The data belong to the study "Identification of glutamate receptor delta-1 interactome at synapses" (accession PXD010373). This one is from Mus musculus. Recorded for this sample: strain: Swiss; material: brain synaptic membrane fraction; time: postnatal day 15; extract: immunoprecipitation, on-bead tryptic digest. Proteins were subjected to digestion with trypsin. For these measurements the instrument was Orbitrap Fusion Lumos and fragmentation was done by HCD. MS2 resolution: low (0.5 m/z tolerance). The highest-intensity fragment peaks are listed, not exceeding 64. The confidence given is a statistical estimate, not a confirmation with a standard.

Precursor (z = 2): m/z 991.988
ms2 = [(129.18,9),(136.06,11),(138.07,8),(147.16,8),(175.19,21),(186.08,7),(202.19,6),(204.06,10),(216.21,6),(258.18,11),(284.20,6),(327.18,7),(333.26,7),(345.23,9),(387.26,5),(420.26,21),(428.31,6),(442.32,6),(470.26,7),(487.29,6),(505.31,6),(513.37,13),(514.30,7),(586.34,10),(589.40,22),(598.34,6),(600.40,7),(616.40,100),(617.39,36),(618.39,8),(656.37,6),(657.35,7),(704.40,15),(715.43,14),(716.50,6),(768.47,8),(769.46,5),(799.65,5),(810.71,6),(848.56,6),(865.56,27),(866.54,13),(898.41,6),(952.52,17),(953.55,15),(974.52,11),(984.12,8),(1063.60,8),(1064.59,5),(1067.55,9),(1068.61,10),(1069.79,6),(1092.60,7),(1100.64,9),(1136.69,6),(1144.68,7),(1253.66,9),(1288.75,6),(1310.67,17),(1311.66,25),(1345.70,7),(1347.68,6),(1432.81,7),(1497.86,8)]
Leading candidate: STSSTSSGSTSNALVPVSWK
How sure: very high, 99%
Modifications: none
Molecular formula: C83H135N23O33
Theoretical neutral mass: 1981.9593 Da
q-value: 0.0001
Protein match: FRY like transcription coactivator (Fryl, F8VQ05)
Protein's organism: Mus musculus
Measured neutral mass: 1981.961 Da
Marked peaks:
129.18,y_1-H2O
147.16,y_1
258.18,b_3-H2O
333.26,y_2
345.23,b_4-H2O
420.26,y_3
598.34,y_5-H2O
616.40,y_5
617.39,y_5 M+1
715.43,y_6
716.50,y_6 M+1
865.56,b_10-H2O
866.54,b_10-H2O M+1
952.52,b_11-H2O
1067.55,b_12-NH3
1100.64,y_10
1288.75,y_12
1345.70,y_13
1432.81,y_14